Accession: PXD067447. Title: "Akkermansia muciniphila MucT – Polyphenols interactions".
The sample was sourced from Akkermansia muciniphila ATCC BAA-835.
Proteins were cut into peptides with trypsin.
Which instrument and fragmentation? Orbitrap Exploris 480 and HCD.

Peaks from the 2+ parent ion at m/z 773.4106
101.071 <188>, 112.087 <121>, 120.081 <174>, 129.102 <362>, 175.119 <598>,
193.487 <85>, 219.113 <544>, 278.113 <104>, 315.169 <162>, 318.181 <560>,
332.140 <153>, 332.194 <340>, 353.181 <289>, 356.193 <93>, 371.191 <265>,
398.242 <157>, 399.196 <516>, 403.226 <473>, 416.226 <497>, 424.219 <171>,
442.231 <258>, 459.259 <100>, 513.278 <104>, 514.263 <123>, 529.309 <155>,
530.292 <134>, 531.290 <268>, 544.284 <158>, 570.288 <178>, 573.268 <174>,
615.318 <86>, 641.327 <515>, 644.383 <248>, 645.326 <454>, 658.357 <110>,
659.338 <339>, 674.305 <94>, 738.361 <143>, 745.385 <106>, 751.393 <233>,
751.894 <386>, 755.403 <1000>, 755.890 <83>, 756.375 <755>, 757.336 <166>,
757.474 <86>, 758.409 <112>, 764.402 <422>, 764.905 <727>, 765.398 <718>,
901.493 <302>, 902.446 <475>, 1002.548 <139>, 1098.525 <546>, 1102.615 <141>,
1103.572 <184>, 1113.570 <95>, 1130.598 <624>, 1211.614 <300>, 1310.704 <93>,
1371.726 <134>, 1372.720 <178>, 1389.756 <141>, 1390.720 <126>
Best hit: FAVIGRQETQPSGR
Match confidence: almost certain
Modifications: none
Error: +0.5 ppm
Intensity explained: 51%
Bond coverage: 7 of 13
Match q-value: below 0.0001
Protein match: Bifunctional chorismate mutase/prephenate dehydratase (Amuc_0009, B2UL67)
Location: 286-299
Organism: Akkermansia muciniphila
Precursor neutral mass: 1544.807 Da
Order not fixed by the main ion series: F1-A2, I4-R6, Q7-E8, P11-G13
Interpreted peaks: 101.071 is Q immonium | 112.087 is R-17 immonium | 120.081 is F immonium | 175.119 is y1 | 219.113 is b2 | 318.181 is b3 | 399.196 is y4-17 | 416.226 is y4 | 544.284 is y5 | 644.383 is b6 | 645.326 is y6 | 756.375 is y7-18 | 757.336 is y7-17 | 764.402 is precursor-18^2 | 764.905 is precursor-17^2 | 901.493 is b8 | 902.446 is y8 | 1002.548 is b9 | 1098.525 is y10-17 | 1113.570 is b10-17 | 1130.598 is b10 | 1211.614 is y11-17 | 1310.704 is y12-17 | 1371.726 is b13 | 1372.720 is b13 isotope